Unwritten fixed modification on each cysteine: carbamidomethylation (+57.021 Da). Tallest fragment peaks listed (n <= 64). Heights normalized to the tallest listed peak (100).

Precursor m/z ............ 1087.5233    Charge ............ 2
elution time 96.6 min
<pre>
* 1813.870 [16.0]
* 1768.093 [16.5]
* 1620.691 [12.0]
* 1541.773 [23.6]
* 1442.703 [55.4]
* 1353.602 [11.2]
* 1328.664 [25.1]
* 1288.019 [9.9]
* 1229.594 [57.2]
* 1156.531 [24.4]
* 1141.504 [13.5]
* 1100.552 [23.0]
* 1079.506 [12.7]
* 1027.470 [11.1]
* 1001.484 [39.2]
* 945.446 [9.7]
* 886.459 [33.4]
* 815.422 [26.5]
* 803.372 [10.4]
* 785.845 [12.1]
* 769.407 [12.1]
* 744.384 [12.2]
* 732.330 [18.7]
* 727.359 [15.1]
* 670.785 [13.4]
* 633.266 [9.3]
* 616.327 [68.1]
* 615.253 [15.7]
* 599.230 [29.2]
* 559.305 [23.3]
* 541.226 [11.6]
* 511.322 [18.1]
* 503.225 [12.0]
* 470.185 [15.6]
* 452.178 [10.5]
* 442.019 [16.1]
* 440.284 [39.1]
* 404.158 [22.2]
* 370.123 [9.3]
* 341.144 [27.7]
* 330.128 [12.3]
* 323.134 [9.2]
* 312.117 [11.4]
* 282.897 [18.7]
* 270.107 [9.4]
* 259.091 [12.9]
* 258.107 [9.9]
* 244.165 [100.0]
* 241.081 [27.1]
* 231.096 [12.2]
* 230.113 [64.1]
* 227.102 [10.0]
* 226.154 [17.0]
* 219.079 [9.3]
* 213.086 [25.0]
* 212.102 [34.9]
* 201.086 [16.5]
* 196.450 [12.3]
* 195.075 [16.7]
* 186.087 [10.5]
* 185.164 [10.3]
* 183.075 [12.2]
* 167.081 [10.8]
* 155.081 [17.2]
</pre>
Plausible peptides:
- TQMSGQVNVEVDAAQGPDLSK | very high, 99%
Modified residues: none | Formula: C89H148N26O35S | Calculated mass: 2173.0321 Da | Precursor error: -0.0 ppm | Explained intensity: 52% | Bonds covered: 13 of 20 | Protein: Keratin, type I cytoskeletal 13-like (LOC115575999, A0A671WEC4) | Protein positions: 246-266 | Observed mass: 2173.032 Da | Order taken from the database: T1-Q2, S4-Q6, P17-K21
Identified fragments: 155.081 [GP internal], 186.087 [GQ internal], 212.102 [b2-18], 213.086 [b2-17], 219.079 [MS internal], 230.113 [b2], 258.107 [DAA internal], 270.107 [GPD internal], 404.158 [QMSG internal], 559.305 [y5], 615.253 [b6-18], 616.327 [y6], 633.266 [b6], 727.359 [y7-17], 732.330 [b7], 744.384 [y7], 815.422 [y8], 886.459 [y9], 945.446 [b9], 1001.484 [y10], 1100.552 [y11], 1156.531 [b11-17], 1229.594 [y12], 1328.664 [y13], 1442.703 [y14], 1541.773 [y15], 1813.870 [y18]

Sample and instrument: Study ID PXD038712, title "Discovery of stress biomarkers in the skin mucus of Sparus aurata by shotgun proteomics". The sample derives from Sparus aurata. Sample conditions: material: skin mucus; treatment: hypoxia. Digested with trypsin. Data acquired on Q Exactive.